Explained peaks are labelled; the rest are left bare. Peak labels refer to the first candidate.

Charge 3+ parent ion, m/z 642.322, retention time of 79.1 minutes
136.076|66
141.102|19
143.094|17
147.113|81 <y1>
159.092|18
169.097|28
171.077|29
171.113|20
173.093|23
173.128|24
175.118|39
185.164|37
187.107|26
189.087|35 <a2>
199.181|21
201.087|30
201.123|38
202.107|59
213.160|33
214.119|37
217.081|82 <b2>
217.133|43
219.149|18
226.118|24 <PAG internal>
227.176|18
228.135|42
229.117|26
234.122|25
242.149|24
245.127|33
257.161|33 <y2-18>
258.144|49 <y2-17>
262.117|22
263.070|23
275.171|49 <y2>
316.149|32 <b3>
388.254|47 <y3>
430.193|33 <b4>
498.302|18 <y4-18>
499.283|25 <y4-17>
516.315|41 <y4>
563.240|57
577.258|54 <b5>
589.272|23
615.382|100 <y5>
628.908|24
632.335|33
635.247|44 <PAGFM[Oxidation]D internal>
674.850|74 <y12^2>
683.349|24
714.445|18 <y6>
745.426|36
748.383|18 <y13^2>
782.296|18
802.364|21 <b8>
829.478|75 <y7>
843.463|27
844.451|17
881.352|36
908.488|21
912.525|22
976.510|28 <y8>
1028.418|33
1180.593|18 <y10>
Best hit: TDVNFPAGFM[Oxidation]DVVQIQK
Estimated confidence: confident
Intensity explained: 45%
Bonds covered: 14 of 16
Source protein: 40S ribosomal protein S4 (Esi_0162_0045, D7FLZ5)
Taxon: Ectocarpus siliculosus
Observed mass: 1923.944 Da
Residues whose order the peaks leave open: T1-D2, P6-A7

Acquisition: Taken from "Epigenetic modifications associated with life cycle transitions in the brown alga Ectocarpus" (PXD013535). Organism of origin: Ectocarpus siliculosus. Conditions of this sample: strain: Ec32; material: histones from isolated nuclei; extract: acid-extracted histones, SDS-PAGE gel band, protease digest. Proteolysis was carried out with trypsin. These are HCD spectra acquired on Q Exactive HF-X.